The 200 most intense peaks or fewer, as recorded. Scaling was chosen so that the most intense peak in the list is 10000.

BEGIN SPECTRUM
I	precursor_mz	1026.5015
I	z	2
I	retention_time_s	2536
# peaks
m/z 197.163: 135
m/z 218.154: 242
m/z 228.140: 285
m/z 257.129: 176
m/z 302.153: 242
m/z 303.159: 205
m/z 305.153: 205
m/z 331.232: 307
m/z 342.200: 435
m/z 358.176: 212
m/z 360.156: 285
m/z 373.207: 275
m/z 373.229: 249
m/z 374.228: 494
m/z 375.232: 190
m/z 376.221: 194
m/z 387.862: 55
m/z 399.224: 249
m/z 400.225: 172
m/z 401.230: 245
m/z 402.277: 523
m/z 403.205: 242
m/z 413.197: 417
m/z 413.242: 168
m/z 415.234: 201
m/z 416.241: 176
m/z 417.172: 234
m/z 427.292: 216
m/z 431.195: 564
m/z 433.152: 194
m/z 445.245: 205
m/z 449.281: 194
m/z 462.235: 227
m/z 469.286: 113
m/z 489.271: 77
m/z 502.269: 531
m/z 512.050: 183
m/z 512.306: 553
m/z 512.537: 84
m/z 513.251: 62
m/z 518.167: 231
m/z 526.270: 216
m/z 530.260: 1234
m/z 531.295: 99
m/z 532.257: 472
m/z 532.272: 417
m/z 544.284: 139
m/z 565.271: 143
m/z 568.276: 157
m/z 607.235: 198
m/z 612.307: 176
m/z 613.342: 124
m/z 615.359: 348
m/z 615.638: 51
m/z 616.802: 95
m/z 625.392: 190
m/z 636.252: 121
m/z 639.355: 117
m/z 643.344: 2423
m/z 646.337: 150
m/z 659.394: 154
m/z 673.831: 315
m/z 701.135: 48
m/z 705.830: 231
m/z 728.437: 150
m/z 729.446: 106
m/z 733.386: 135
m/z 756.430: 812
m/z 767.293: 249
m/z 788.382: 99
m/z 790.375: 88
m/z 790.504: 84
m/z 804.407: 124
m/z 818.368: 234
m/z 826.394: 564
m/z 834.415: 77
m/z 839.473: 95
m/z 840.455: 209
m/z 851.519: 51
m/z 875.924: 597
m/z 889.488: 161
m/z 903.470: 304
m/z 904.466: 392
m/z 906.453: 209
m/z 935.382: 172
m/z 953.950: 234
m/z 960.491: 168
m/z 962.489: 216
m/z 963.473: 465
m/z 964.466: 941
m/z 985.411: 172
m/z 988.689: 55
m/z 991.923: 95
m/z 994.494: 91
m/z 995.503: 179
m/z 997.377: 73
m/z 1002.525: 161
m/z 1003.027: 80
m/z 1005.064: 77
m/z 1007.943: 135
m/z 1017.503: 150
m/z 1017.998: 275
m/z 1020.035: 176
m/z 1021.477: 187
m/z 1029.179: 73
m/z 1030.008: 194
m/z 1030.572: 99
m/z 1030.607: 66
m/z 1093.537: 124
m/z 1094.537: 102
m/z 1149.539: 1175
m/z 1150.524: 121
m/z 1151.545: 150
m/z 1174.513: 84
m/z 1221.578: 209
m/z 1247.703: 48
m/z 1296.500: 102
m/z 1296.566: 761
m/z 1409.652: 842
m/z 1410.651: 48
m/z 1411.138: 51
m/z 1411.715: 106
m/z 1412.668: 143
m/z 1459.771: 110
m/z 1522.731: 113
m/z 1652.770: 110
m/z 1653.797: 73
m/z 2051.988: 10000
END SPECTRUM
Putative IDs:
  MGLVEIIM(+15.99)GEETSDEALAK | 99%
Precursor error: +4.0 ppm
Intensity explained: 58%
Protein: Multifunctional fatty acid oxidation complex subunit alpha FadJ (CCNA_00074, A0A0H3C4F3)
Protein positions: 468-486
Taxon: Caulobacter vibrioides
Peaks accounted for:
2051.988,parent
643.344,b6
530.260,b5
1149.539,y11
1409.652,y13
756.430,b7
1296.566,y12
875.924,y16 2+
826.394,y15 2+
502.269,a5
402.277,y4
963.473,y9
342.200,int LVE
615.359,a6
331.232,y3
903.470,b8
1017.998,parent-NH3 2+
373.229,a4
399.224,int GLVE
401.230,b4
218.154,y2
302.153,b3
960.491,b9
646.337,y6
728.437,a7
1017.503,parent-H2O 2+
733.386,y7
1522.731,y14
729.446,a7 isotope
839.473,b8-CH4SO
994.494,parent-CH4SO 2+
834.415,y8
1410.651,y13 isotope

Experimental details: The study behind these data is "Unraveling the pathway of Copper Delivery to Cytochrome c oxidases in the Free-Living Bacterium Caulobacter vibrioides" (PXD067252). The sample was taken from Caulobacter vibrioides NA1000. Sample conditions: strain: NA1000; material: whole cells. Proteins were subjected to digestion with trypsin. Spectrometer: timsTOF Pro.